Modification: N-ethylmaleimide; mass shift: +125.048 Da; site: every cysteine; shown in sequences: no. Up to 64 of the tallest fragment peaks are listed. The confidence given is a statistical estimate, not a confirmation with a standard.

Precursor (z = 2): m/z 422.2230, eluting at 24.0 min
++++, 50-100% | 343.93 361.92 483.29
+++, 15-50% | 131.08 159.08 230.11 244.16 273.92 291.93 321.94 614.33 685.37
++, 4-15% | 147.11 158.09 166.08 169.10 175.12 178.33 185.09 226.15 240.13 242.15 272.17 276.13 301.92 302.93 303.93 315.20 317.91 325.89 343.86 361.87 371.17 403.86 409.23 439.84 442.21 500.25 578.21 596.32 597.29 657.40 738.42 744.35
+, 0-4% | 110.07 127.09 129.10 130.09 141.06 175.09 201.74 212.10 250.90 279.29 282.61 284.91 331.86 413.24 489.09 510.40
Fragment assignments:
483.29,y5
131.08,a2
685.37,y7
159.08,b2
230.11,b3
244.16,y2
614.33,y6
242.15,y5++
240.13,internal-PAA
226.15,y2-H2O
147.11,y1
315.20,y3
371.17,internal-AAMP
130.09,y1-NH3
212.10,b3-H2O
141.06,b2-H2O
129.10,y1-H2O
First choice: SAAMPAAPK, confident, 99%
PTMs: none | Molecular formula: C36H62N10O11S | Precursor error: -0.7 ppm | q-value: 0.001 | Order taken from the database: S1-A2, P5-A6

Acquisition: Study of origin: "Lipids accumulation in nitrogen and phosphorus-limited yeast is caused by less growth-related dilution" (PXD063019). Species listed for the study: Yarrowia lipolytica and Rhodotorula toruloides. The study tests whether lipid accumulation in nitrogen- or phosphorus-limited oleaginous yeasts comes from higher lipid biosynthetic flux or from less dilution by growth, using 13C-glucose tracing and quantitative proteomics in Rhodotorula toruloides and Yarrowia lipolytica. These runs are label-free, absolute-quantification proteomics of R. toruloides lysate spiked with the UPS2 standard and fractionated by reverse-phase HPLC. Digested with trypsin. Ions fragmented via HCD.